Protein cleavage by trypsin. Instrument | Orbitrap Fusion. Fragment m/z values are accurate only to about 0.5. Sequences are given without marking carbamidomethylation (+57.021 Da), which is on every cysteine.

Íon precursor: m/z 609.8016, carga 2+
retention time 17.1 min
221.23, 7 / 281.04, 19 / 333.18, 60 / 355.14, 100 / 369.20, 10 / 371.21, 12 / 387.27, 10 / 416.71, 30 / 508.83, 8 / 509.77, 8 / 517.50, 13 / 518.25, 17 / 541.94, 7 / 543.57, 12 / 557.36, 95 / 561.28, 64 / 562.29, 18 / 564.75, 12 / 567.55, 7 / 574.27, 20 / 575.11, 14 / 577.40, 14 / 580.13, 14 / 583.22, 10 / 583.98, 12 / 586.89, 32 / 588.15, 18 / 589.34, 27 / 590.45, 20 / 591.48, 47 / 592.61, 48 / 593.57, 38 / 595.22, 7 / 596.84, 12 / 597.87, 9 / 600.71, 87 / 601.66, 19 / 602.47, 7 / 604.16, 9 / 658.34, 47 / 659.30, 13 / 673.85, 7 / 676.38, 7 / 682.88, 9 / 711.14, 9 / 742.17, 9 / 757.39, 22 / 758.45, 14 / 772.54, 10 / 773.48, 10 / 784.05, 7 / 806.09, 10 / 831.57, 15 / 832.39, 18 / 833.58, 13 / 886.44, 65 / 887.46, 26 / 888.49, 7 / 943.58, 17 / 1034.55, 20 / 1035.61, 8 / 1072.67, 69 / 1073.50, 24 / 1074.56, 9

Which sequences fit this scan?
AISDRDVEGEK
Chance of being right: 99%

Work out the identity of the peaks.
333.18,y3+
369.20,b4-H2O+
387.27,b4+
416.71,y7++
561.28,y5+
562.29,y5+ isotope
574.27,y10++
600.71,p-H2O++
658.34,b6+
676.38,y6+
757.39,b7+
832.39,y7+
886.44,b8+
887.46,b8+ isotope
943.58,b9+
1034.55,y9+
1035.61,y9+ isotope

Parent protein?
ABC transporter permease (PTZ04_01770, A0ABT5UJ96), residues 143 to 153 (other genes whose proteins hold it: 2).